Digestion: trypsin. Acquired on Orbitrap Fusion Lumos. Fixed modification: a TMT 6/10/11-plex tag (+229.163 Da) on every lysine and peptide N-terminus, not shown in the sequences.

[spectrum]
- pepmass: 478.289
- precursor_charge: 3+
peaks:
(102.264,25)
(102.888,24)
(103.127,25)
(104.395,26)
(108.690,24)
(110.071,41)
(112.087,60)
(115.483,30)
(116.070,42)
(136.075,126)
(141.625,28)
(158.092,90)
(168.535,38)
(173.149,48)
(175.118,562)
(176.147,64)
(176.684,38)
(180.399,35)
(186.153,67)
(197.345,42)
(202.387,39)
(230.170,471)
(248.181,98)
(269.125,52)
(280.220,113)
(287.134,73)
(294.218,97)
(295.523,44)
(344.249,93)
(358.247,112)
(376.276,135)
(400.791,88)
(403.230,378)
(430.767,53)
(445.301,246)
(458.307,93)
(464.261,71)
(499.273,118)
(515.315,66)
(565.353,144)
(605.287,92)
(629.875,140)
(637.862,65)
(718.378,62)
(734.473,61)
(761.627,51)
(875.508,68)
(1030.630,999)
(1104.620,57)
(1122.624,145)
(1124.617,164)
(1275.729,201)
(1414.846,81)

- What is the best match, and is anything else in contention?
  1. KQISDVER - 99%

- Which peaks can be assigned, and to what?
  112.087 (R-NH3 immonium), 158.092 (y1-NH3), 175.118 (y1), 230.170 (whole tag), 287.134 (y2-NH3), 294.218 (b1++), 358.247 (b2++), 403.230 (y3), 458.307 (b4++), 565.353 (b6++), 605.287 (y5), 629.875 (b7++), 718.378 (y6), 1030.630 (b5)

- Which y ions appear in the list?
  y1, y3, y5 and y6.

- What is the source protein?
  Protein diaphanous homolog 1 (DIAPH1, A0A8C0M2C3), residues 1075 to 1082.

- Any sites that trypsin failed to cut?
  1 skipped, after K1.